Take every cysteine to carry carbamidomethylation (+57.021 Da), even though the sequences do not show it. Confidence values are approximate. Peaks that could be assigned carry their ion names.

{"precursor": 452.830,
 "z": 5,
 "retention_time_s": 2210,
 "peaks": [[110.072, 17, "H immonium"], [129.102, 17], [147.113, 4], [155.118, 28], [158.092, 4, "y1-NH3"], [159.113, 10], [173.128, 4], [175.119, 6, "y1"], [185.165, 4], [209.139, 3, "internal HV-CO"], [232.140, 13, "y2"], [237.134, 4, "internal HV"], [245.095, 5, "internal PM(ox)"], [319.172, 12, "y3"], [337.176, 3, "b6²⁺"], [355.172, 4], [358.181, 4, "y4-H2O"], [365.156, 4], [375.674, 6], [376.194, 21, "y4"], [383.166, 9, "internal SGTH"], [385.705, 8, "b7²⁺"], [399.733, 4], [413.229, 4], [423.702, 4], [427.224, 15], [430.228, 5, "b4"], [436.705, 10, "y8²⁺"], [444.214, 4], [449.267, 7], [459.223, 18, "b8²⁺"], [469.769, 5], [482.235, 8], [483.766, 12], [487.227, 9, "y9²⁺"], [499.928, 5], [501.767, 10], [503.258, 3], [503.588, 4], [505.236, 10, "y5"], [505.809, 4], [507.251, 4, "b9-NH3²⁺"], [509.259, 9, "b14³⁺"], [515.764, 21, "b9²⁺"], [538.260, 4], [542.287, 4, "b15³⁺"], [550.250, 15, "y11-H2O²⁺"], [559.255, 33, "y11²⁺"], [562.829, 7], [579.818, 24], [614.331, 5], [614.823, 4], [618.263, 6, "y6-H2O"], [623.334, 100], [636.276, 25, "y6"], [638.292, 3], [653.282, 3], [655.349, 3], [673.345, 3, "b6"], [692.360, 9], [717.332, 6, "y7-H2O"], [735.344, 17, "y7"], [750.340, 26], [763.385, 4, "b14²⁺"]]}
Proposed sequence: KSVDKDPM(ox)LLSGTHVMEGSGR (good)
Formula: C93H158N28O33S2; Explained intensity: 46%; Backbone bonds with an ion: 15 of 20; Organism: Homo sapiens; Neutral mass: 2259.114 Da

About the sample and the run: Sample organism: Homo sapiens. The protease used was trypsin. The peptide ions were fragmented by HCD.